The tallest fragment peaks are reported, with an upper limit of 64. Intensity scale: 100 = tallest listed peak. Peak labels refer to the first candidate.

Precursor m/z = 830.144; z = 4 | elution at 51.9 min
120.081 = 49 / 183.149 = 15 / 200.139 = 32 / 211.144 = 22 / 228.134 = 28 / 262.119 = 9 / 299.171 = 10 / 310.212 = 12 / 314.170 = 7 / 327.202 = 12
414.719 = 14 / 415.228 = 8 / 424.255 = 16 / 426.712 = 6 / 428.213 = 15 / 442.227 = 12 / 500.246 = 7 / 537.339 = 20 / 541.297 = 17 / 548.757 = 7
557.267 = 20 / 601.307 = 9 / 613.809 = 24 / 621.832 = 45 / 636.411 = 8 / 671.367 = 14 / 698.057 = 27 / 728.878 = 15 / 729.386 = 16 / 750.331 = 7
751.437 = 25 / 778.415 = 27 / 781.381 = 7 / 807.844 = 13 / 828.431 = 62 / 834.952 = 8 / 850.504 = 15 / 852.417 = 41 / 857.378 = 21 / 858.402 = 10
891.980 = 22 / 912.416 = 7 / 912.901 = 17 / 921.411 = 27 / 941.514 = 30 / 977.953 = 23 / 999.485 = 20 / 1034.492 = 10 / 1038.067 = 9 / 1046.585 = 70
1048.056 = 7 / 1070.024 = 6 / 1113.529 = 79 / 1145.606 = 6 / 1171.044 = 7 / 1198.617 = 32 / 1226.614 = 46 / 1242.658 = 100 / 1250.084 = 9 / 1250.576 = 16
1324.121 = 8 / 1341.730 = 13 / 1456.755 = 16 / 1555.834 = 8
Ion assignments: y(5) 601.307 | y(6) 729.386 | y(12)²⁺ 750.331 | y(13)²⁺ 807.844 | y(14)²⁺ 857.378 | y(15)²⁺ 921.411 | y(16)²⁺ 977.953 | y(17)²⁺ 1034.492 | y(18)²⁺ 1070.024 | y(20)²⁺ 1171.044 | y(22)²⁺ 1250.084 | b(2) 228.134 | b(3) 299.171 | b(4) 428.213 | b(5) 541.297 | b(12) 1250.576 | y(15)-H2O²⁺ 912.416 | y(15)-NH3²⁺ 912.901 | b(8)-H2O 858.402 | a(2) 200.139 | int. LAE 314.170 | F immonium 120.081
Putative IDs:
1. NLAEIMFGTSDALIQVDMSEYMEKHTTSR: firm
Modifications: none | Calculated mass: 3316.5414 Da | Cleavages seen: 15 of 28 | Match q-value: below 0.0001 | From protein: ATPase AAA-2 domain protein (Amuc_0059, B2ULB6) | Residues: 586-614
Likely interfering peptide: FIRFCNAFNIPLVNLVDVPGFLPGKNQER [z=4] - b(6) 781.381 | y(7) 828.431 | b(7) 852.417 | y(8) 941.514 | b(8) 999.485 | b(9) 1113.529 | y(10) 1145.606 | b(10) 1226.614 | y(11) 1242.658 | y(12) 1341.730 | y(13) 1456.755

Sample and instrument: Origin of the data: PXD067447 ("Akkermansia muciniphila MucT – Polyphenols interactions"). Origin (species): Akkermansia muciniphila ATCC BAA-835. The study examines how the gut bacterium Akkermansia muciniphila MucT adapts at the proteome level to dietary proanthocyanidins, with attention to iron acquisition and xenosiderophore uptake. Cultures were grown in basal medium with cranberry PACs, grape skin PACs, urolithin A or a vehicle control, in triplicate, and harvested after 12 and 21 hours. Sample conditions: strain: MucT (ATCC BAA-835); material: cells; medium: basal medium; treatment: vehicle control; time: 21 h. The peptides result from digestion with trypsin. Measured on Orbitrap Exploris 480 (HCD).